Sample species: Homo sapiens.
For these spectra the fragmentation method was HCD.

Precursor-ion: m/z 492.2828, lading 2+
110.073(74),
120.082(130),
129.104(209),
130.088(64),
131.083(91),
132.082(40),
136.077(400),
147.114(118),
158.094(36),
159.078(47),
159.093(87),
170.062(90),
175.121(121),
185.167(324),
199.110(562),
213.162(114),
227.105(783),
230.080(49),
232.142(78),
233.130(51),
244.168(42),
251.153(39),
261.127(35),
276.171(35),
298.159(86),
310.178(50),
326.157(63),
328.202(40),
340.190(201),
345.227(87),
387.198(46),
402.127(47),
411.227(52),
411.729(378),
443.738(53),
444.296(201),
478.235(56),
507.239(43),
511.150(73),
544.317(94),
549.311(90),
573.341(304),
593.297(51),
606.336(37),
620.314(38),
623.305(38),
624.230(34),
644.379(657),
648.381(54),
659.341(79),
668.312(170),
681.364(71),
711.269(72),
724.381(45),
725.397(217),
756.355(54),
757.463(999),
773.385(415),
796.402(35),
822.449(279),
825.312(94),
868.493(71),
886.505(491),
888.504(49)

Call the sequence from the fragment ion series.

Precursor neutral mass is 982.551 Da (m/z 492.2828, charge state 2+).

With water plus a proton (19.018) as the starting point, the y ladder from the C-terminus reads:
y1 175.121: +156.103 = R
y2 232.142: +57.021 = G
y3 345.227: +113.085 = L/I
y4 444.296: +99.069 = V
y5 573.341: +129.045 = E
y6 644.379: +71.038 = A
y7 757.463: +113.084 = L/I
y8 886.505: +129.042 = E
Gap between the last y ion and the whole peptide (MH+): 97.05 = P

Stepping through the b ions from the N-terminus, beginning from a proton (1.007):
b2 227.105: +226.098 = a gap that could be E + P
b3 340.190: +113.085 = L/I
b4 411.227: +71.037 = A

The matched sequence, PELAEVLGR, has a theoretical mass of 982.545 Da. The masses do not tell L from I, so that choice is not read from the ladders.

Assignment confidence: firm
Peak assignments:
m/z 158.094: y_1-NH3
m/z 175.121: y_1
m/z 185.167: internal-VL-CO
m/z 199.110: a_2
m/z 213.162: internal-VL
m/z 227.105: b_2
m/z 232.142: y_2
m/z 328.202: y_3-NH3
m/z 340.190: b_3
m/z 345.227: y_3
m/z 411.227: b_4
m/z 444.296: y_4
m/z 573.341: y_5
m/z 644.379: y_6
m/z 757.463: y_7
m/z 868.493: y_8-H2O
m/z 886.505: y_8